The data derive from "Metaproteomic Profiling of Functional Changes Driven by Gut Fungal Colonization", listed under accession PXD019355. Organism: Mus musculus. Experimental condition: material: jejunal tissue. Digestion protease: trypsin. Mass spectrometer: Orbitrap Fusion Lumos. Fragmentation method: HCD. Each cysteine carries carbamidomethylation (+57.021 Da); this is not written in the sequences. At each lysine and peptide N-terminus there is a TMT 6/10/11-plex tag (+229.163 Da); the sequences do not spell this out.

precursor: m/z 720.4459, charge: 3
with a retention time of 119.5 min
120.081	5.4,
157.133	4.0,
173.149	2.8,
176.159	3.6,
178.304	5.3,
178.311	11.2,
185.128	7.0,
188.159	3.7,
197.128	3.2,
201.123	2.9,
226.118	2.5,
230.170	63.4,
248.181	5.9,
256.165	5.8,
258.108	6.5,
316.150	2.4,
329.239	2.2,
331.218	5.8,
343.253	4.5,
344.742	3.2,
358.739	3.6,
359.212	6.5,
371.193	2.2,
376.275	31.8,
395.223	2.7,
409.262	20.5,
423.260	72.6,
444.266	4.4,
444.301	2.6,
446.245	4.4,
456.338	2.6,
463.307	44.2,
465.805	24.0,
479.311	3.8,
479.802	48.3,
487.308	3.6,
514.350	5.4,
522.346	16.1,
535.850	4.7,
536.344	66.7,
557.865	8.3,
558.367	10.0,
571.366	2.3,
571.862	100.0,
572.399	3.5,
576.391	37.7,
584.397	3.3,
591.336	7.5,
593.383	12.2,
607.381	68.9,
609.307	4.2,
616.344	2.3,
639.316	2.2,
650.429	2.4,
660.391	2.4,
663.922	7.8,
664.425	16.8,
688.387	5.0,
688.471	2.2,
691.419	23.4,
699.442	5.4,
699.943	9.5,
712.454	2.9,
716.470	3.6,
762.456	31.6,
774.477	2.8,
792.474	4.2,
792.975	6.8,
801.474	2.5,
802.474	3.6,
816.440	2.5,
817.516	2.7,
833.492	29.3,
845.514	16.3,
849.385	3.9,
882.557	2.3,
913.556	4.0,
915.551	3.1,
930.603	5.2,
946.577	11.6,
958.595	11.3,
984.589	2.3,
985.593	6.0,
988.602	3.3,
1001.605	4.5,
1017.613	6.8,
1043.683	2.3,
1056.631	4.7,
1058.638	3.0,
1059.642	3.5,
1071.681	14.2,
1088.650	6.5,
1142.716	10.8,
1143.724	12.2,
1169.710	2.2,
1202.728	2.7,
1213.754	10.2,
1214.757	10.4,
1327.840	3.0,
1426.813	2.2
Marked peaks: y1 = 376.275, y2 = 463.307, y3 = 576.391, y4 = 691.419, y5 = 762.456, y6 = 833.492, y7 = 946.577, y8 = 1017.613, y9 = 1088.650, b1 = 359.212, b2 = 716.470, b2^2+ = 358.739, b3 = 845.514, b3^2+ = 423.260, b4 = 958.595, b4^2+ = 479.802, b5 = 1071.681, b5^2+ = 536.344, b6 = 1142.716, b6^2+ = 571.862, b7 = 1213.754, b7^2+ = 607.381, b8^2+ = 663.922, b9^2+ = 699.442, b11^2+ = 792.474, a1 = 331.218, a2 = 688.471, a3 = 817.516, a4 = 930.603, a5 = 1043.683, int(LA-28) = 157.133, int(LA) = 185.128, int(LS) = 201.123, int(LAA) = 256.165, int(AAD) = 258.108, int(DLS) = 316.150, int(IAAD) = 371.193, int(KE) = 487.308, whole tag = 230.170, b11^2+ 13C = 792.975, b6 13C = 1143.724, b7 13C = 1214.757
Candidates: {"EKEILAAIAADLSK": "99%"}
Modified residues: only the fixed ones
Monoisotopic mass: 2158.3182 Da
Mass error: -1.1 ppm
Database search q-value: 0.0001
Observed mass: 2158.316 Da
Order not shown by the fragments: none